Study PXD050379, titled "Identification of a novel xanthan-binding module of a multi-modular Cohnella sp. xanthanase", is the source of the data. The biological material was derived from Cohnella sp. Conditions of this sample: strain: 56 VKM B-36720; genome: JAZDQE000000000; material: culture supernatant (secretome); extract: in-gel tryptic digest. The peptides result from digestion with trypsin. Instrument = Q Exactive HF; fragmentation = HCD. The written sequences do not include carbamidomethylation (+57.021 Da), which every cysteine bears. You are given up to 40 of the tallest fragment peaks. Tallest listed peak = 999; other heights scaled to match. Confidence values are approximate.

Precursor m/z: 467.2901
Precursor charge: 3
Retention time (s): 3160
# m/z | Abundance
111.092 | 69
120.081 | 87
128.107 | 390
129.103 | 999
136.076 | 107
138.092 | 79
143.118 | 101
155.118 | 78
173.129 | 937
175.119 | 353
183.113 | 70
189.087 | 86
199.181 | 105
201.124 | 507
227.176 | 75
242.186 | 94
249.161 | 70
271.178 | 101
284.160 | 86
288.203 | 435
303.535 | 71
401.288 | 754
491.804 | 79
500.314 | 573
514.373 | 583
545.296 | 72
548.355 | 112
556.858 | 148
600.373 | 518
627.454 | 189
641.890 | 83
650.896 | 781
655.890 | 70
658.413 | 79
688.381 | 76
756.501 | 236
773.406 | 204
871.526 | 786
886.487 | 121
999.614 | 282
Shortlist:
1. MRLVTERLIIR: 98%
Modified residues: none | Chemical formula: C61H114N20O15S | Calculated monoisotopic mass: 1398.8493 Da | Precursor mass error: -0.6 ppm | Explained intensity: 38% | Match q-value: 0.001 | Precursor neutral mass: 1398.848 Da | Stretches of unproven order: M1-R2, V4-R7
Explained peaks:
  401.288 y3
  514.373 y4
  500.314 y8 2+
  201.124 b3 2+
  288.203 y2
  175.119 y1
  999.614 y8
  556.858 y9 2+
  886.487 b7
  548.355 y9-NH3 2+
  271.178 y2-NH3
  491.804 y8-NH3 2+